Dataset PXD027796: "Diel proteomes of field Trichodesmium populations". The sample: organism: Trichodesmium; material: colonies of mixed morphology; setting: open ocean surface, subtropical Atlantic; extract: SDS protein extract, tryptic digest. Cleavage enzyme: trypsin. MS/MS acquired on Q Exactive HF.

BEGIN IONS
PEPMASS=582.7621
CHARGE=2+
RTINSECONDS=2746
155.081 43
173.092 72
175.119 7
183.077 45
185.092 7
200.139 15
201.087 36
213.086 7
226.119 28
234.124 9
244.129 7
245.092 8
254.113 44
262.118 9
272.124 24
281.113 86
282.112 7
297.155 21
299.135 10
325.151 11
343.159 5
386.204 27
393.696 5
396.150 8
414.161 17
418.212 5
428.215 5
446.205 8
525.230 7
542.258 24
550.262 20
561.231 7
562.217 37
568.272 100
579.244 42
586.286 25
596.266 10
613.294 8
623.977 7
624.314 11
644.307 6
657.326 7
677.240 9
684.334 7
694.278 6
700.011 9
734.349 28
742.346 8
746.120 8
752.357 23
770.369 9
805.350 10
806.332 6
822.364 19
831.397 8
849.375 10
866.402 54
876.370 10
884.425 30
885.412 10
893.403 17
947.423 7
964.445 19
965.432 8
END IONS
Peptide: EAAAKDPSNFD
Conf.: almost certain, 99%
Share of listed intensity explained: 72% | Cleavages seen: 7 of 10 | Measured neutral mass: 1163.510 Da | Termini: one end was not made by the enzyme | Order taken from the database: E1-A2, P7-S8, F10-D11
Peak labels: 173.092 a(2)+; 183.077 b(2)-H2O+; 185.092 internal PS; 200.139 internal AK; 201.087 b(2)+; 213.086 internal DP; 234.124 internal NF-CO; 244.129 a(3)+; 254.113 b(3)-H2O+; 262.118 internal NF; 272.124 b(3)+; 281.113 y(2)+; 299.135 internal PSN; 325.151 b(4)-H2O+; 343.159 b(4)+; 386.204 internal AAKD; 414.161 internal DPSN; 428.215 internal KDPS; 446.205 internal PSNF; 561.231 y(5)-H2O+; 562.217 y(5)-NH3+; 568.272 b(6)-H2O+; 579.244 y(5)+; 586.286 b(6)+; 677.240 y(6)-NH3+; 694.278 y(6)+; 752.357 b(8)-H2O+; 770.369 b(8)+; 805.350 y(7)-NH3+; 822.364 y(7)+; 866.402 b(9)-H2O+; 876.370 y(8)-NH3+; 884.425 b(9)+; 893.403 y(8)+; 947.423 y(9)-NH3+; 964.445 y(9)+